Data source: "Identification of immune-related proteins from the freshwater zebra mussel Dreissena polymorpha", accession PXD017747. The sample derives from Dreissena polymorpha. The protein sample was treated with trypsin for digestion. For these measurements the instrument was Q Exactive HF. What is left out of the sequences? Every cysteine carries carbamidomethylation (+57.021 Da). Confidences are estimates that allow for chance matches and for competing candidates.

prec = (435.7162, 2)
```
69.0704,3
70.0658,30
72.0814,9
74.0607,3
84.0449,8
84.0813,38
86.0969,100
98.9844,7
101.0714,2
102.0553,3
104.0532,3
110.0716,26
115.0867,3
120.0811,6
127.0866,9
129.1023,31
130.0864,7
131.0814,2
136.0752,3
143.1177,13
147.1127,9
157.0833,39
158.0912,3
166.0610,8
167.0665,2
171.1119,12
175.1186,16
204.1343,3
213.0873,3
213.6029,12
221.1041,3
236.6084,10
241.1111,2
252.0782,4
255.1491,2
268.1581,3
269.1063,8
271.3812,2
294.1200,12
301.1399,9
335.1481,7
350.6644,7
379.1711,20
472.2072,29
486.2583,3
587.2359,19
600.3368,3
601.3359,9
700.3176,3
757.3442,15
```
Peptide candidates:
1. IGLDHCR (99%)
Modifications: only the fixed ones; Formula: C35H59N13O11S; Calculated mass: 869.4178 Da; Error: +0.1 ppm; Bonds covered: 6 of 6; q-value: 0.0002; Organism: Dreissena polymorpha
Assigned peaks:
```
69.0704,3 unknown
70.0658,30 unknown
72.0814,9 unknown
74.0607,3 unknown
84.0449,8 unknown
84.0813,38 unknown
86.0969,100 Imm-L/I
98.9844,7 unknown
101.0714,2 unknown
102.0553,3 unknown
104.0532,3 unknown
110.0716,26 Imm-H
115.0867,3 unknown
120.0811,6 unknown
127.0866,9 unknown
129.1023,31 unknown
130.0864,7 unknown
131.0814,2 unknown
136.0752,3 unknown
143.1177,13 a2
147.1127,9 unknown
157.0833,39 unknown
158.0912,3 y1-NH3
166.0610,8 unknown
167.0665,2 unknown
171.1119,12 b2
175.1186,16 y1
204.1343,3 unknown
213.0873,3 unknown
213.6029,12 unknown
221.1041,3 unknown
236.6084,10 unknown
241.1111,2 unknown
252.0782,4 unknown
255.1491,2 unknown
268.1581,3 unknown
269.1063,8 unknown
271.3812,2 unknown
294.1200,12 y4²⁺
301.1399,9 unknown
335.1481,7 y2
350.6644,7 y5²⁺
379.1711,20 y6²⁺
472.2072,29 y3
486.2583,3 unknown
587.2359,19 y4
600.3368,3 unknown
601.3359,9 unknown
700.3176,3 y5
757.3442,15 y6
```